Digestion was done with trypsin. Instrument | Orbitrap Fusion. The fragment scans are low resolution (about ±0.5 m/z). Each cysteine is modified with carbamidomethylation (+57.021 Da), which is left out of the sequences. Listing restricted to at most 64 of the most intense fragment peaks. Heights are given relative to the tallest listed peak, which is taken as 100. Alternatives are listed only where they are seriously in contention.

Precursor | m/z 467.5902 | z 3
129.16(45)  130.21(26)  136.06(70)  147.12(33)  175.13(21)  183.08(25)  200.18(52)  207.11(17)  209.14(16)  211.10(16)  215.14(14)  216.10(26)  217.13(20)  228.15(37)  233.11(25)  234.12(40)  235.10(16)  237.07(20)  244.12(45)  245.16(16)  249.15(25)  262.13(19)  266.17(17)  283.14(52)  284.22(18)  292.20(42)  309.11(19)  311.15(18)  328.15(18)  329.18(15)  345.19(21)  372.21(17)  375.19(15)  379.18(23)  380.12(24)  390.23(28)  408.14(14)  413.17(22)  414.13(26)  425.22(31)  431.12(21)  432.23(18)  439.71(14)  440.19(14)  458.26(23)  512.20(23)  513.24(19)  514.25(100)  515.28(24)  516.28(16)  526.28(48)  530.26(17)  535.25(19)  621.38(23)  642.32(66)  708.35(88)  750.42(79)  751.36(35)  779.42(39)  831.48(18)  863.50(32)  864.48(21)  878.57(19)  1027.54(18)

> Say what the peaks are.
147.12 y1 +K
244.12 y2 +P
372.21 y3 +K
535.25 y4 +Y
750.42 y6 +SQ
863.50 y7 +I
514.25 y8(2+) +Y
228.15 b2 +IN
375.19 b3 +F
129.16 y1-18
211.10 b2-17
200.18 a2
136.06 imm(Y)
751.36 y6 isotope
864.48 y7 isotope

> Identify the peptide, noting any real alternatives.
INFYISQYKPK - 99%

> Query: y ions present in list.
y1, y2, y3, y4, y6, y7 and y8.

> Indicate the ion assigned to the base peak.
The ion y8(2+) gives the peak at m/z 514.25; it corresponds to the last 8 residues (YISQYKPK), charge 2+.

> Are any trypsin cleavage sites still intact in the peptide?
Count: 0.